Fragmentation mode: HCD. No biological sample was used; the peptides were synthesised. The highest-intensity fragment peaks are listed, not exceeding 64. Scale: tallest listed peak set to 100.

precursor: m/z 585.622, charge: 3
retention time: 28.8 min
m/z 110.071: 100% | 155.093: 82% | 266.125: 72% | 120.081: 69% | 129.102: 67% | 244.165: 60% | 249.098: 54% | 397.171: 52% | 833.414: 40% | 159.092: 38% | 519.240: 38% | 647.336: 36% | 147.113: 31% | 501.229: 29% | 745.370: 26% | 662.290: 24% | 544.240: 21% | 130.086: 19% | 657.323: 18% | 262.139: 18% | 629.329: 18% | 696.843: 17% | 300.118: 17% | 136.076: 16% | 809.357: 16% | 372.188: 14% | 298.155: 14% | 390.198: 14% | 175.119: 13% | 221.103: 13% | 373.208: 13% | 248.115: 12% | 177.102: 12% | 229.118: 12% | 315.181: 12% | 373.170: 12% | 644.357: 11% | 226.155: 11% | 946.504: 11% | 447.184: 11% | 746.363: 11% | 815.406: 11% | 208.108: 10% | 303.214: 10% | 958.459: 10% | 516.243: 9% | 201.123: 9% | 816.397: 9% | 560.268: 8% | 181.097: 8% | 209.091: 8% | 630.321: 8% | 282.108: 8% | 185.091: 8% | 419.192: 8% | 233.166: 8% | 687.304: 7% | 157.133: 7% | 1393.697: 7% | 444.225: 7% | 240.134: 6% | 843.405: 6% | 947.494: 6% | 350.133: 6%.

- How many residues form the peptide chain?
  Residues: 14.

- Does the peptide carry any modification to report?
  No, there is none to report.

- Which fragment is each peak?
  * 110.071 = immonium H
* 120.081 = immonium F
* 129.102 = y(1)-18
* 130.086 = y(1)-17
* 147.113 = y(1)
* 159.092 = immonium W
* 185.091 = internal PS
* 248.115 = b(2)-18
* 249.098 = b(2)-17
* 262.139 = y(2)
* 266.125 = b(2)
* 282.108 = internal PSD-18
* 300.118 = internal PSD
* 315.181 = internal WK
* 350.133 = internal SDF
* 372.188 = y(3)-18
* 373.170 = y(3)-17
* 390.198 = y(3)
* 397.171 = internal PPSD
* 444.225 = internal WKE
* 447.184 = internal PSDF
* 501.229 = y(4)-18
* 519.240 = y(4)
* 544.240 = internal PPSDF
* 560.268 = internal PSDFL
* 629.329 = y(5)-18
* 647.336 = y(5)
* 657.323 = internal PPSDFL
* 662.290 = b(6)
* 696.843 = y(11)^2
* 745.370 = y(12)^2
* 809.357 = b(7)
* 815.406 = y(6)-18
* 833.414 = y(6)
* 946.504 = y(7)

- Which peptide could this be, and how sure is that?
  1. HQPPSDFLWKEQDK [0.99]